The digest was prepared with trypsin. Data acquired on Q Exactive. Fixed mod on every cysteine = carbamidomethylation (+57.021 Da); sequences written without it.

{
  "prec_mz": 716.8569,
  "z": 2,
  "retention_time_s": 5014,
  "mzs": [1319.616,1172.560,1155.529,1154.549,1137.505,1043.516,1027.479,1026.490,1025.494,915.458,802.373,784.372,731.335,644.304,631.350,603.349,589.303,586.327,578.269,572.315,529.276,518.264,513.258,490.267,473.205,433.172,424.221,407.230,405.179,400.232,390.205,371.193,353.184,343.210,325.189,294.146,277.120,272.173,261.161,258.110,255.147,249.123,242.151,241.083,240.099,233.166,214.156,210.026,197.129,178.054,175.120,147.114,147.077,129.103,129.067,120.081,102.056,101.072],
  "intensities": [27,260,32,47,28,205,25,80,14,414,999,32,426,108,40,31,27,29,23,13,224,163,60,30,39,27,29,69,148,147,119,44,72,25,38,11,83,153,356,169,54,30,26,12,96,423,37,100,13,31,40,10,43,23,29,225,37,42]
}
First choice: LFEQIASDEGAPR
Match confidence: firm
Mods: none; Molecular formula: C62H97N17O22; Calculated monoisotopic mass: 1431.6994 Da; Precursor mass error: -0.1 ppm; Order taken from the database: L1-F2
Fragment matches:
175.120,y1
272.173,y2
343.210,y3
400.232,y4
529.276,y5
644.304,y6
731.335,y7
802.373,y8
915.458,y9
1043.516,y10
1172.560,y11
261.161,b2
390.205,b3
518.264,b4
631.350,b5
255.147,y2-NH3
1026.490,y10-NH3
513.258,y10-H2O++
1154.549,y11-H2O
1155.529,y11-NH3
578.269,y11-NH3++
233.166,a2
490.267,a4
603.349,a5
129.067,int(GA)
214.156,int(QI-CO)
240.099,int(EQ-H2O)
242.151,int(QI)
249.123,int(FE-CO)
258.110,int(EQ)
277.120,int(FE)
353.184,int(EQI-H2O)
371.193,int(EQI)
405.179,int(FEQ)
101.072,imm Q
102.056,imm E
120.081,imm F